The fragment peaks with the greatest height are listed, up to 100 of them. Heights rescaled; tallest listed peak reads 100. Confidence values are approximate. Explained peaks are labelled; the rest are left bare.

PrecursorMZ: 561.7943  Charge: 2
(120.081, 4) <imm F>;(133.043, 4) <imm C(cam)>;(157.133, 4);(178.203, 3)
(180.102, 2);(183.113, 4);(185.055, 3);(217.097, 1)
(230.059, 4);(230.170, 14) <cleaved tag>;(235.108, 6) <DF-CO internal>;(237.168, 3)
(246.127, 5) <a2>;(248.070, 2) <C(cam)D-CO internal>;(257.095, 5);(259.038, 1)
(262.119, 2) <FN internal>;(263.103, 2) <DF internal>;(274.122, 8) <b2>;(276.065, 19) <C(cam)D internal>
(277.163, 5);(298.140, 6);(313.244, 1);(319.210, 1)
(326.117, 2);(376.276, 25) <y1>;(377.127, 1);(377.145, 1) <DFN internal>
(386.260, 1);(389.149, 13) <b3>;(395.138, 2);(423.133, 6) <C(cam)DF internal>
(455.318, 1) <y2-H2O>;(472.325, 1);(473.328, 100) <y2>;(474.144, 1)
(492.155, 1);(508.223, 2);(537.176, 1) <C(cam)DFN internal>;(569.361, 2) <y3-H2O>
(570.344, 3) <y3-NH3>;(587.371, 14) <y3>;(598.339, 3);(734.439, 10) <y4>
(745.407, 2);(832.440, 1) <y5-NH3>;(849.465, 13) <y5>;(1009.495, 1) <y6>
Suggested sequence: LC(cam)DFNPK(tmt) (prob. 99%)
Calculated mass: 1121.5742 Da; Precursor mass error: -0.2 ppm; Matched intensity: 81%; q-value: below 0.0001; Observed mass: 1121.574 Da; Order not fixed by the main ion series: none

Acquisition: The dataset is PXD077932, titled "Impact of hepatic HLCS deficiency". Species: Mus musculus. Experimental condition: run type: fraction series; material: liver; genotype: Hlcs floxed; time: 24 h fasted; tmt mix: eGFP-injected control and iCre-injected Hlcs liver knockout; fraction: 17. Enzyme: trypsin. Instrument: Orbitrap Fusion Lumos (fragmentation by HCD).